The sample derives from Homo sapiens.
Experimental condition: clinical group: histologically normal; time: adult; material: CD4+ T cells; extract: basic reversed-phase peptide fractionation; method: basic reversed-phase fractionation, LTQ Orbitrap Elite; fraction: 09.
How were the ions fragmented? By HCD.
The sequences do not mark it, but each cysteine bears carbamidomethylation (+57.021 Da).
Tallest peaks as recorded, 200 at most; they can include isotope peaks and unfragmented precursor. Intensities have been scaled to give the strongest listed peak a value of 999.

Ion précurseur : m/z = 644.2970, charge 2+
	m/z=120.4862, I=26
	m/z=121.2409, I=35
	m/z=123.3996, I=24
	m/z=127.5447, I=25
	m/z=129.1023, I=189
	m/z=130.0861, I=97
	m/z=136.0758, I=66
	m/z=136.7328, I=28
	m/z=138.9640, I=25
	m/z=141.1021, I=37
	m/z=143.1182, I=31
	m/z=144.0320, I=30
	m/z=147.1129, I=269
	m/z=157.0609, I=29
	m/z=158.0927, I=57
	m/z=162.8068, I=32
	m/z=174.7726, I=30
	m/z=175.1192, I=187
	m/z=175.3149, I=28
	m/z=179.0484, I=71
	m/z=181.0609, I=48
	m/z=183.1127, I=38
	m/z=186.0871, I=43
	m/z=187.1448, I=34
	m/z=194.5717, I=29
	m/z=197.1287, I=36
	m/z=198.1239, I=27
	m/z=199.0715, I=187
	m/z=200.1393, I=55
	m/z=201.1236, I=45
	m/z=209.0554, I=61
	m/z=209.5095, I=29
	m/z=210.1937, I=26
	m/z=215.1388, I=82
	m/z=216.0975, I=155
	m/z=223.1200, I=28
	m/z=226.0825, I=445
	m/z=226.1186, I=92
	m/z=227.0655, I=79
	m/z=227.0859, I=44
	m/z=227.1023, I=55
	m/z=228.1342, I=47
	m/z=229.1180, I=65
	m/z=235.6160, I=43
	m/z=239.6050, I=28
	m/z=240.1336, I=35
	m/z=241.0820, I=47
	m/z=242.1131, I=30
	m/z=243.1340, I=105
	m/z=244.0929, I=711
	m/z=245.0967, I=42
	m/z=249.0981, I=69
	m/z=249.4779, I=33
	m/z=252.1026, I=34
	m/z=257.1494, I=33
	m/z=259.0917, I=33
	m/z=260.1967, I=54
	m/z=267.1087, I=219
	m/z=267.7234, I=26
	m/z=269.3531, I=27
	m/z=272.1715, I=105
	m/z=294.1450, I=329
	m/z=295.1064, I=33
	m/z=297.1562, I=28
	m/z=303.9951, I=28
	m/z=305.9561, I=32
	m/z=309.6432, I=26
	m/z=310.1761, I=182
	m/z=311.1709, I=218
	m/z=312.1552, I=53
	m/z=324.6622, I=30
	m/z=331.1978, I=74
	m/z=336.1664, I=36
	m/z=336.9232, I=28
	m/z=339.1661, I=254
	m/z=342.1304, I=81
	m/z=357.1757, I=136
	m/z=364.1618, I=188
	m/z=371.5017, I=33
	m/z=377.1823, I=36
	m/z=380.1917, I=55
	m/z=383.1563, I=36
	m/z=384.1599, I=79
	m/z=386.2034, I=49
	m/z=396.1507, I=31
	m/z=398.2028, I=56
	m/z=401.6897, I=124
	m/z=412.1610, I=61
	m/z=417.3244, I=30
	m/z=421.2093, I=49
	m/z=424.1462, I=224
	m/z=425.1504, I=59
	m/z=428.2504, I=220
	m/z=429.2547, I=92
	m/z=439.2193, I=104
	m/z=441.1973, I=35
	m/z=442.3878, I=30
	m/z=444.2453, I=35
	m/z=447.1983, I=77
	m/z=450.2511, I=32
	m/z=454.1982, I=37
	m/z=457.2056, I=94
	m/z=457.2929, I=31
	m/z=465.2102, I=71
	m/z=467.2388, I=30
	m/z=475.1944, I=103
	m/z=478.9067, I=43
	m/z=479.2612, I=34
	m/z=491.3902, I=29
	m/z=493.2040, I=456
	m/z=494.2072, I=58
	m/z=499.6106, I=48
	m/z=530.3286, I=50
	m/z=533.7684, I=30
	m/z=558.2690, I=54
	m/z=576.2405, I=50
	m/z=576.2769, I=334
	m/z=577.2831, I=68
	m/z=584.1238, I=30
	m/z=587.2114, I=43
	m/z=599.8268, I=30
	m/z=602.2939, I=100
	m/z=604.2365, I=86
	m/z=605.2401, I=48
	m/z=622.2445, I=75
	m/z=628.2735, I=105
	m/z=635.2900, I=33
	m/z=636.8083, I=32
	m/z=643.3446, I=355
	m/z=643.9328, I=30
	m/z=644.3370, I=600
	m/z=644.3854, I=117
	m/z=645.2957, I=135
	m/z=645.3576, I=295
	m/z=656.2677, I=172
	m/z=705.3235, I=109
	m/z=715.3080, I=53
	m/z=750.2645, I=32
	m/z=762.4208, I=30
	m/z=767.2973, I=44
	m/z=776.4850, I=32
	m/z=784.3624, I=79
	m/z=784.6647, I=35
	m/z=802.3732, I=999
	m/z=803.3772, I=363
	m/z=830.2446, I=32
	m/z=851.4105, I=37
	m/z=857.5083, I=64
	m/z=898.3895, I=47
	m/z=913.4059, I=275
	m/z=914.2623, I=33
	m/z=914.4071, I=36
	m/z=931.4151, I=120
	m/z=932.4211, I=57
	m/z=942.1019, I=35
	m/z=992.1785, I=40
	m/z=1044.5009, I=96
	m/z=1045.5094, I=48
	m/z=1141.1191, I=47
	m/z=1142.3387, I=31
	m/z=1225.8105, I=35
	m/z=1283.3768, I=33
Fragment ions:
y1	147.11
y2	310.18
y3	439.22
y4	576.28
y5	705.32
y6	802.37
y6++	401.69
y7	931.42
y8	1044.50
b2	244.09
b3	357.18
y1-H2O	129.10
y1-NH3	130.09
y3-H2O	421.21
y4-H2O	558.27
y6-H2O	784.36
y7-H2O	913.41
y7-H2O++	457.21
b2-H2O	226.08
b2-NH3	227.07
b3-H2O	339.17
a2	216.10
precursor-H2O++	635.29
int(NL-CO)	200.14
int(LE-CO)	215.14
int(EP)	227.10
int(NL)	228.13
int(LE)	243.13
int(EH-H2O)	249.10
int(EH)	267.11
int(PEH)	364.16
int(EHE)	396.15
int(EPEH)	493.20
int(PEHEY)	656.27
Imm-Y	136.08
b2-H2O isotope	227.09
b2 isotope	245.10
int(EPEH) isotope	494.21
y4 isotope	577.28
y6 isotope	803.38
y7-H2O isotope	914.41
y7 isotope	932.42
y8 isotope	1045.51
Best candidate: ENLEPEHEYK
Match confidence: very high
Modified residues: none; Calculated monoisotopic mass: 1286.5779 Da; Error: +1.2 ppm; Explained intensity: 49%; Cleavages seen: 8 of 9; Source protein: Receptor-type tyrosine-protein phosphatase C (PTPRC, P08575); Position in protein: 357-366; Taxon: Homo sapiens; Neutral mass: 1286.579 Da; Order not shown by the fragments: E1-N2